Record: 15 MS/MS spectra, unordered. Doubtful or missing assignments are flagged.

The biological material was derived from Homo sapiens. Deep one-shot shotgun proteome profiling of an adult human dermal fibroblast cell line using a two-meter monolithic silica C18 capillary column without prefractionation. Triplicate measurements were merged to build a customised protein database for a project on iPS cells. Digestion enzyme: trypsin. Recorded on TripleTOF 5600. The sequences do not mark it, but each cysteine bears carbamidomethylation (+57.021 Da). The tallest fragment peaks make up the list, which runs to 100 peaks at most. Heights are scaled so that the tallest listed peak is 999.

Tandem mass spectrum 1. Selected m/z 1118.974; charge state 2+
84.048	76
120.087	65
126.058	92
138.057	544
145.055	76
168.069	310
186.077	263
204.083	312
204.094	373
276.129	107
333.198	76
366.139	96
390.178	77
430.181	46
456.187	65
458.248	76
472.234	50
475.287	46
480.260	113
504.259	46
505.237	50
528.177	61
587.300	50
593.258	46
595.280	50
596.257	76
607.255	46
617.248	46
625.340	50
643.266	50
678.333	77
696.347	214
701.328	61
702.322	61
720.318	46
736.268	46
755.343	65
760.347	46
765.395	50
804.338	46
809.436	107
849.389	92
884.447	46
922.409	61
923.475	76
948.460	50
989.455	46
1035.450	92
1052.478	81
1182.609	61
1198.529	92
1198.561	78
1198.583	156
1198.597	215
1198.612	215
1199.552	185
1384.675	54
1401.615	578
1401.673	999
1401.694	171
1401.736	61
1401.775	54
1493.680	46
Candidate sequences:
#1 FQNITDFWK plus an N-glycan near 1038 Da; its composition is open	90%
Fragment ions: 333.198 y2, 480.260 y3, 595.280 y4, 696.347 y5, 923.475 y7, 276.129 b2, 390.178 b3, 1052.478 b8, 678.333 y5-H2O, 701.328 b6-H2O, 702.322 b6-NH3, 849.389 b7-NH3, 1035.450 b8-NH3, 138.057 oxonium HexNAc fragment, 186.077 oxonium HexNAc-H2O, 204.083 oxonium HexNAc, 366.139 oxonium HexHexNAc, 1198.583 Y0, 1401.673 Y1

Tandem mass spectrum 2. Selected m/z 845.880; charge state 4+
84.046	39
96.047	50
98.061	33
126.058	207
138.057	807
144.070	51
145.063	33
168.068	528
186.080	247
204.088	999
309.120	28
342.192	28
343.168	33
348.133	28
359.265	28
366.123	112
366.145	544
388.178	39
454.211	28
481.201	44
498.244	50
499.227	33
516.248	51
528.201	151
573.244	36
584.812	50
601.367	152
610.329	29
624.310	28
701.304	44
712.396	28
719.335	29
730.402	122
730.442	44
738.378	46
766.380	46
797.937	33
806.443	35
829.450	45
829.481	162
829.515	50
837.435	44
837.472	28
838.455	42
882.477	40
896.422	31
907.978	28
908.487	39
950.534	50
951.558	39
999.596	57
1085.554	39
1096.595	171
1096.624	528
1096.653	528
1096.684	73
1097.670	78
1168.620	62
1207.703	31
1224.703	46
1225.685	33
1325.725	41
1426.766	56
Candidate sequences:
#1 ANTTQPGIVEGGQVLK plus an N-glycan near 1769 Da; its composition is open	90%
Fragment ions: 359.265 y3, 601.367 y6, 730.402 y7, 829.481 y8, 999.596 y10, 1096.624 y11, 1224.703 y12, 1325.725 y13, 1426.766 y14, 388.178 b4, 516.248 b5, 882.477 b9, 712.396 y7-H2O, 766.380 b8-NH3, 138.057 oxonium HexNAc fragment, 168.068 oxonium HexNAc-2H2O, 204.088 oxonium HexNAc, 366.145 oxonium HexHexNAc, 528.201 oxonium Hex2HexNAc, 806.443 Y0^2, 907.978 Y1^2, 84.046 E-H2O immonium, 908.487 Y1^2 iso1

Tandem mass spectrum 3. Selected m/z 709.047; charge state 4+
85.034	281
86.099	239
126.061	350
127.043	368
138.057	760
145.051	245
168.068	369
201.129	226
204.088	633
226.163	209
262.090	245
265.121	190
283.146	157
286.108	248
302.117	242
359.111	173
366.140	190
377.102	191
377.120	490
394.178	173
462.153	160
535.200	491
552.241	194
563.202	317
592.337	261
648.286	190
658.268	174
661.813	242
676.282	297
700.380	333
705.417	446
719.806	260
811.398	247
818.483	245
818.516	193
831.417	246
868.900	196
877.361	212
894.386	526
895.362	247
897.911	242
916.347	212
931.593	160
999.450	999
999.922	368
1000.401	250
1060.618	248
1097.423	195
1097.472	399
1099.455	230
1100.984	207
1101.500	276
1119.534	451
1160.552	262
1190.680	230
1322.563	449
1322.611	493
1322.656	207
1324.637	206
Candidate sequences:
#1 TCDWLPKPNMSASCK plus an N-glycan near 1038 Da; its composition is open	90%
Fragment ions: 394.178 y3, 552.241 y5, 894.386 y8, 1119.534 y10, 262.090 b2, 563.202 b4, 676.282 b5, 877.361 y8-NH3, 658.268 b5-H2O, 535.200 a4, 648.286 a5, 138.057 oxonium HexNAc fragment, 168.068 oxonium HexNAc-2H2O, 204.088 oxonium HexNAc, 366.140 oxonium HexHexNAc, 897.911 Y0^2, 999.450 Y1^2, 1100.984 Y2^2, 86.099 L/I immonium

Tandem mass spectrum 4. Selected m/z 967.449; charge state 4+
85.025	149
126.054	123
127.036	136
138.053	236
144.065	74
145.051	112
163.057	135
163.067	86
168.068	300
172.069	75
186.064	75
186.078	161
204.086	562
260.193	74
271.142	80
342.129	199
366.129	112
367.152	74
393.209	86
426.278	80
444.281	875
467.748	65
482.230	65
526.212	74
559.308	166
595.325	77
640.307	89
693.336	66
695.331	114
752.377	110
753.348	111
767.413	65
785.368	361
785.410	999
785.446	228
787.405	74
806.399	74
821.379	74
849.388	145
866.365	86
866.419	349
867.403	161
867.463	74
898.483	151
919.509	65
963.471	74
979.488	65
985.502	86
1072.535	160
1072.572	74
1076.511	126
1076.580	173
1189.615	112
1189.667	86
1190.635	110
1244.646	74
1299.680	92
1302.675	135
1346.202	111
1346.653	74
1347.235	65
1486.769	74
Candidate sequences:
#1 GNVISSHGNPILLN(+1378.48)SSIPEDPSIK	90%
Fragment ions: 260.193 y2, 444.281 y4, 559.308 y5, 785.410 y7, 393.209 y7^2, 898.483 y8, 985.502 y9, 1072.535 y10, 1299.680 y12, 172.069 b2, 271.142 b3, 752.377 b8, 866.419 b9, 963.471 b10, 482.230 b10^2, 1189.615 b12, 595.325 b12^2, 426.278 y4-H2O, 849.388 b9-NH3, 1486.769 b15-NH3, 787.405 b16-NH3^2, 138.053 oxonium HexNAc fragment, 144.065 oxonium HexNAc fragment, 168.068 oxonium HexNAc-2H2O, 186.078 oxonium HexNAc-H2O, 204.086 oxonium HexNAc, 1244.646 Y0^2, 1346.202 Y1^2, 342.129 int(PED), 526.212 int(PEDPS)

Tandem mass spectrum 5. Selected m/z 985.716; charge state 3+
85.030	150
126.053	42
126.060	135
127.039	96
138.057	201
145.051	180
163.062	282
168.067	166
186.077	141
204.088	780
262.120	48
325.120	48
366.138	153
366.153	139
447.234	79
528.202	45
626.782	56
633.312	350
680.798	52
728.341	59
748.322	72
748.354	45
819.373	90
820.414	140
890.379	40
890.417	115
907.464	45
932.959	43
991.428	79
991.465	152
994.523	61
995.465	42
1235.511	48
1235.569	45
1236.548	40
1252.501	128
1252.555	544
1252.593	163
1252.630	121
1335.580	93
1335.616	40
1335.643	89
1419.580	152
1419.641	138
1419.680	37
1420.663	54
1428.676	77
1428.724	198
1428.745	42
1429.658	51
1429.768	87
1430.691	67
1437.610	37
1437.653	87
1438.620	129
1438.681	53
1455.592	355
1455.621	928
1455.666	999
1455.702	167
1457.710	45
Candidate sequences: no reliable match

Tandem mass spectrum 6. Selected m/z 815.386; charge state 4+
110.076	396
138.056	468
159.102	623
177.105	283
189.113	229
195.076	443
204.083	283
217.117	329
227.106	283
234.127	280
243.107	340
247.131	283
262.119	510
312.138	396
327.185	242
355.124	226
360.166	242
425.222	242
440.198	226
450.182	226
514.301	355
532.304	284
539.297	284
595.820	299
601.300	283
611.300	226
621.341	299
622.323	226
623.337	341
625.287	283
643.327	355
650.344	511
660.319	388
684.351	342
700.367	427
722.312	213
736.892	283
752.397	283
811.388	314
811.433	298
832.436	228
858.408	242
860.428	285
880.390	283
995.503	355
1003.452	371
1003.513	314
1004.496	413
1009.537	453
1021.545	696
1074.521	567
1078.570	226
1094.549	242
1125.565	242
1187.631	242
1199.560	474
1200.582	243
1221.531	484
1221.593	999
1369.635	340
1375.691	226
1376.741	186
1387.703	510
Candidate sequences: no reliable match

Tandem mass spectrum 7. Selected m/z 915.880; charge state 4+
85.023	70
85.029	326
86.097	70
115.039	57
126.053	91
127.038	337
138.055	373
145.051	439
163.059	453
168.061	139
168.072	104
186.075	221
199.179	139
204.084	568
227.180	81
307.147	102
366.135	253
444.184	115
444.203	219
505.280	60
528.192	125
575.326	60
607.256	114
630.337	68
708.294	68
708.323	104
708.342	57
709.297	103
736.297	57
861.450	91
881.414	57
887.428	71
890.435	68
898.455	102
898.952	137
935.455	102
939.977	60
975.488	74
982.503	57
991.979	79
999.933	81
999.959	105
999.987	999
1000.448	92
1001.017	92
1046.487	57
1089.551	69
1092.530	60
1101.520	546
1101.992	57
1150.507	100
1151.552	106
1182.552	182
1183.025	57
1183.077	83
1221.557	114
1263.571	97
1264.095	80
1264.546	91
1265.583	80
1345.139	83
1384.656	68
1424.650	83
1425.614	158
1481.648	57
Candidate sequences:
#1 LLANYASQN(+1864.63)ITYHCK	90%
Fragment ions: 307.147 y2, 444.203 y3, 607.256 y4, 708.323 y5, 935.455 y7, 1221.557 y10, 1384.656 y11, 227.180 b2, 575.326 b5, 861.450 b8, 975.488 b9, 1046.487 y8-NH3, 1481.648 y12-NH3, 199.179 a2, 138.055 oxonium HexNAc fragment, 186.075 oxonium HexNAc-H2O, 204.084 oxonium HexNAc, 366.135 oxonium HexHexNAc, 528.192 oxonium Hex2HexNAc, 898.455 Y0^2, 999.987 Y1^2, 1101.520 Y2^2, 1182.552 Y3^2, 1263.571 Y4^2, 86.097 L/I immonium, 898.952 Y0^2 iso1

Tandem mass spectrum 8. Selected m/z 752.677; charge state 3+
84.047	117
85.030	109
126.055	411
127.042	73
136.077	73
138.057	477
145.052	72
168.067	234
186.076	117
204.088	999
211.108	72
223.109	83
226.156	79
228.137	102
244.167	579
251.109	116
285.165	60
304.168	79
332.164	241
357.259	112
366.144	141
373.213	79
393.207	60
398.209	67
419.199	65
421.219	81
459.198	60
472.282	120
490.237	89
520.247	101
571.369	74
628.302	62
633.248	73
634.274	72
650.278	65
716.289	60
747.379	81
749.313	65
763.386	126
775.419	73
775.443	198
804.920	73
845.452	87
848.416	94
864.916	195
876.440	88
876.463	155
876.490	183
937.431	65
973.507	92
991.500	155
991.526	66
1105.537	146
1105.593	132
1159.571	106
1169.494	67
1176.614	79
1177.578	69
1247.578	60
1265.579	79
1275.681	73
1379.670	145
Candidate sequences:
#1 YSVAN(+730.26)DTGFVDIPK	90%
Fragment ions: 244.167 y2, 472.282 y4, 775.443 y7, 876.490 y8, 991.500 y9, 1105.537 y10, 1275.681 y12, 650.278 b6, 1169.494 b11, 1379.670 b13, 226.156 y2-H2O, 973.507 y9-H2O, 1159.571 y11-NH3, 332.164 b3-H2O, 633.248 b6-NH3, 1265.579 b12-NH3, 223.109 a2, 138.057 oxonium HexNAc fragment, 168.067 oxonium HexNAc-2H2O, 186.076 oxonium HexNAc-H2O, 204.088 oxonium HexNAc, 366.144 oxonium HexHexNAc, 763.386 Y0^2, 864.916 Y1^2, 304.168 int(GFV), 136.077 Y immonium

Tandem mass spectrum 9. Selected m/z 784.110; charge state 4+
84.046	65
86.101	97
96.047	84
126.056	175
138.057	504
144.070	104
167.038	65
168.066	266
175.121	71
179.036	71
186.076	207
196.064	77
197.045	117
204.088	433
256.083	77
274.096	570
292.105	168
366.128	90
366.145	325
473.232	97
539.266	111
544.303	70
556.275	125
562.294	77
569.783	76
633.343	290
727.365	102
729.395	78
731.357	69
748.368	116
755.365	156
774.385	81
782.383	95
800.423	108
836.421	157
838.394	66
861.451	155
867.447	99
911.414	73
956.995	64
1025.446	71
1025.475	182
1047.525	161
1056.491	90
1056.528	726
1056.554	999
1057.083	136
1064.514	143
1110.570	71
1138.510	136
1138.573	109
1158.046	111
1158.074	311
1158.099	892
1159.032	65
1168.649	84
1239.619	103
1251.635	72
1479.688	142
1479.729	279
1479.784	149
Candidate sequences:
#1 AEAGARPEENLILDAQATSR and O-linked sugar of composition HexNAc2Hex2NeuAc1 (+1021.360 Da), position not fixed by the fragments	90%
Fragment ions: 175.121 y1, 562.294 y5, 633.343 y6, 748.368 y7, 861.451 y8, 544.303 y10^2, 556.275 b6, 782.383 b8, 911.414 b9, 1025.475 b10, 569.783 b11^2, 1251.635 b12, 1479.729 b14, 539.266 b6-NH3, 731.357 b14-H2O^2, 138.057 oxonium HexNAc fragment, 168.066 oxonium HexNAc-2H2O, 186.076 oxonium HexNAc-H2O, 204.088 oxonium HexNAc, 274.096 oxonium NeuAc-H2O, 292.105 oxonium NeuAc, 366.145 oxonium HexHexNAc, 1056.528 Y0^2, 1158.074 Y1^2, 84.046 E-H2O immonium

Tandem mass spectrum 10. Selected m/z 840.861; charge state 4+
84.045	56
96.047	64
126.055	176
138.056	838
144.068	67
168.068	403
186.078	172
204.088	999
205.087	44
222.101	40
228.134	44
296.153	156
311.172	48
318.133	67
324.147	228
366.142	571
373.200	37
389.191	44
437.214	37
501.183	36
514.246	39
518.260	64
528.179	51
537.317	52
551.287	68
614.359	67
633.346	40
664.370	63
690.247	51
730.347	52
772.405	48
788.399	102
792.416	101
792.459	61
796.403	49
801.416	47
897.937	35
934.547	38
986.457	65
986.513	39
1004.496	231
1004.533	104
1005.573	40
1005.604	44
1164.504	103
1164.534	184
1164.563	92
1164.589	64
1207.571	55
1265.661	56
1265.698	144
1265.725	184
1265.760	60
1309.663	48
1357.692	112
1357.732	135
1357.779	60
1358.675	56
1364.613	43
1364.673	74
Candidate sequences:
#1 NLTVCPDGALFEQK, glycosylated (about 1769 Da of glycan, composition uncertain)	90%
Fragment ions: 551.287 y4, 664.370 y5, 792.416 y7, 1004.496 y9, 1164.534 y10, 1364.673 y12, 228.134 b2, 986.513 y9-H2O, 311.172 b3-H2O, 138.056 oxonium HexNAc fragment, 144.068 oxonium HexNAc fragment, 168.068 oxonium HexNAc-2H2O, 186.078 oxonium HexNAc-H2O, 204.088 oxonium HexNAc, 366.142 oxonium HexHexNAc, 796.403 Y0^2, 897.937 Y1^2, 518.260 int(LFEQ), 84.045 E-H2O immonium

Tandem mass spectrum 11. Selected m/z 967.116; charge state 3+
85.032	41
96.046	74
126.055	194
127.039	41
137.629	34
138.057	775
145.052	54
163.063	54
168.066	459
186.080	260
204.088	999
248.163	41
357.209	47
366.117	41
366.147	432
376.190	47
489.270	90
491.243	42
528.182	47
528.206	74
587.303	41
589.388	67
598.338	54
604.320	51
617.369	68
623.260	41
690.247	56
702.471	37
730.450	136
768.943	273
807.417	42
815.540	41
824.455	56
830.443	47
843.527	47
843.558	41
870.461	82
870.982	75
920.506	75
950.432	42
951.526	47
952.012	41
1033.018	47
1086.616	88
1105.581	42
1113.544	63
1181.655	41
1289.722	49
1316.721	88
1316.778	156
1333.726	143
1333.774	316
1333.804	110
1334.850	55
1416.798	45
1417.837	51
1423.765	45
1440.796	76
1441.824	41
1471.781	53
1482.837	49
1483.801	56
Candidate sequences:
#1 KLDFIILNETK plus an N-glycan near 1566 Da; its composition is open	90%
Fragment ions: 248.163 y2, 491.243 y4, 604.320 y5, 357.209 b3, 617.369 b5, 730.450 b6, 843.527 b7, 1086.616 b9, 587.303 y5-NH3, 815.540 a7, 138.057 oxonium HexNAc fragment, 168.066 oxonium HexNAc-2H2O, 186.080 oxonium HexNAc-H2O, 204.088 oxonium HexNAc, 366.147 oxonium HexHexNAc, 528.182 oxonium Hex2HexNAc, 768.943 Y1^2, 870.461 Y2^2, 1113.544 Y5^2, 1333.774 Y0, 489.270 int(LDFI)

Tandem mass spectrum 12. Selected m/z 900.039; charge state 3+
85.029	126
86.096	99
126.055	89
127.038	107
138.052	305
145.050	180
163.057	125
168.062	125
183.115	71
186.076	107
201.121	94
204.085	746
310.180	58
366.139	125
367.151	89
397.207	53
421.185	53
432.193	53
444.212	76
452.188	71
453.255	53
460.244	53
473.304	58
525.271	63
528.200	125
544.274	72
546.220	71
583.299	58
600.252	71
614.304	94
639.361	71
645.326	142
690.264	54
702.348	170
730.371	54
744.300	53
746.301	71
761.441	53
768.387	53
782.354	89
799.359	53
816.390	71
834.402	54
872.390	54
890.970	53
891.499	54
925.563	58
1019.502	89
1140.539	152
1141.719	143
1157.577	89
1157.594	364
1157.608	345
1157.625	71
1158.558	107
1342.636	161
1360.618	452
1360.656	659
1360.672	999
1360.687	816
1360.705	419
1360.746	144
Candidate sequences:
#1 DILN(+1540.53)GTFSYK	90%
Fragment ions: 310.180 y2, 397.207 y3, 544.274 y4, 645.326 y5, 702.348 y6, 816.390 y7, 614.304 b6, 799.359 y7-NH3, 201.121 a2, 138.052 oxonium HexNAc fragment, 168.062 oxonium HexNAc-2H2O, 186.076 oxonium HexNAc-H2O, 204.085 oxonium HexNAc, 366.139 oxonium HexHexNAc, 528.200 oxonium Hex2HexNAc, 1157.577 Y0, 1360.656 Y1, 86.096 L/I immonium

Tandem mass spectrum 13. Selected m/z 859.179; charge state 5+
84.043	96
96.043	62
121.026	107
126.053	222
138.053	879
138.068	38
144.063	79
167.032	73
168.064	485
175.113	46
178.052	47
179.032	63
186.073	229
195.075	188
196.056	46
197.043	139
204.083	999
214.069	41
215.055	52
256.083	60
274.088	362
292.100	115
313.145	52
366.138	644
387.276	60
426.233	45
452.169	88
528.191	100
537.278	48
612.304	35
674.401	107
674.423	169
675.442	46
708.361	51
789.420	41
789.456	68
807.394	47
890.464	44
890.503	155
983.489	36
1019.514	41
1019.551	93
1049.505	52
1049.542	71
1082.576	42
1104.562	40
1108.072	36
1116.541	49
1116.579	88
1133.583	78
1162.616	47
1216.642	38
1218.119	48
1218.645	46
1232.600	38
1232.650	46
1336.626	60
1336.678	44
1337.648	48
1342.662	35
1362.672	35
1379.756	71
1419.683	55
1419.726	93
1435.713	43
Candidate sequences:
#1 LDAPTNLQFVNETDSTVLVR with an N-glycan of about 2060 Da, composition not settled	90%
Fragment ions: 387.276 y3, 674.423 y6, 789.456 y7, 890.503 y8, 1019.551 y9, 1133.583 y10, 1232.650 y11, 612.304 b6, 1342.662 b12, 1116.541 y10-NH3, 1362.672 y12-NH3, 708.361 b7-NH3, 983.489 b9-NH3, 138.053 oxonium HexNAc fragment, 144.063 oxonium HexNAc fragment, 168.064 oxonium HexNAc-2H2O, 186.073 oxonium HexNAc-H2O, 204.083 oxonium HexNAc, 274.088 oxonium NeuAc-H2O, 292.100 oxonium NeuAc, 366.138 oxonium HexHexNAc, 528.191 oxonium Hex2HexNAc, 1116.579 Y0^2, 1218.119 Y1^2

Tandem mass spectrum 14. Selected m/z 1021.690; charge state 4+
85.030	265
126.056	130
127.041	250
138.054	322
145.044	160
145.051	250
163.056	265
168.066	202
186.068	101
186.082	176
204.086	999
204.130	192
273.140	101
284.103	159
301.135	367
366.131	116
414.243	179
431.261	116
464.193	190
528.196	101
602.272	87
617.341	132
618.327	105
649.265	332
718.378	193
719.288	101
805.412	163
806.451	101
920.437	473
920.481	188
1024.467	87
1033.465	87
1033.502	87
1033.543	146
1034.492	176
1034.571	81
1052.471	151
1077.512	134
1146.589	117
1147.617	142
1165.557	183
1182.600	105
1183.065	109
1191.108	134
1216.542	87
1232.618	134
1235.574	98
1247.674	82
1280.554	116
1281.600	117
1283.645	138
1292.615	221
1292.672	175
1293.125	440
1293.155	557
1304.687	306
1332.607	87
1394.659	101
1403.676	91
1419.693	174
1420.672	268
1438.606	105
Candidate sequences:
#1 YHYN(+1702.58)ASLLDGTLLDSTWNLGK	90%
Fragment ions: 204.130 y2, 431.261 y4, 617.341 y5, 718.378 y6, 805.412 y7, 920.437 y8, 1033.543 y9, 1247.674 y11, 1304.687 y12, 1419.693 y13, 301.135 b2, 464.193 b3, 649.265 b5, 1077.512 b9, 1235.574 b11, 414.243 y4-NH3, 719.288 b6-NH3, 1024.467 b18-NH3^2, 138.054 oxonium HexNAc fragment, 168.066 oxonium HexNAc-2H2O, 204.086 oxonium HexNAc, 528.196 oxonium Hex2HexNAc, 1191.108 Y0^2, 1292.615 Y1^2, 1293.125 Y1^2 iso1

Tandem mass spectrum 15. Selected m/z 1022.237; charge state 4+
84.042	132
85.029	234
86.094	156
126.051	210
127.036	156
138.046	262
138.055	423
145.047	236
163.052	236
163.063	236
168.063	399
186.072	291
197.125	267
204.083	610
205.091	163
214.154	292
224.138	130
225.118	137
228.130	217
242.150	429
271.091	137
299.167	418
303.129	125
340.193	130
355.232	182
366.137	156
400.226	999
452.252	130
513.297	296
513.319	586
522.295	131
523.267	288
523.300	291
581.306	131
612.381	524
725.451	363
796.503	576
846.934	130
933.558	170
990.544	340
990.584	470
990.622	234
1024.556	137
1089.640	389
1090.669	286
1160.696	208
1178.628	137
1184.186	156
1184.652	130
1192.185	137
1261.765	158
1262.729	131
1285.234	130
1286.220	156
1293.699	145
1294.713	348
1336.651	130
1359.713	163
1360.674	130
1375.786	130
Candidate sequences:
#1 QLINALQIN(+1702.58)NTAVGHALVLPAGR	90%
Fragment ions: 400.226 y4, 513.319 y5, 612.381 y6, 796.503 y8, 933.558 y9, 990.584 y10, 1089.640 y11, 1160.696 y12, 1375.786 y14, 242.150 b2, 355.232 b3, 1294.713 b12, 224.138 b2-H2O, 452.252 b4-NH3, 522.295 b5-H2O, 214.154 a2, 138.055 oxonium HexNAc fragment, 168.063 oxonium HexNAc-2H2O, 204.083 oxonium HexNAc, 366.137 oxonium HexHexNAc, 1192.185 Y0^2, 1293.699 Y1^2, 86.094 L/I immonium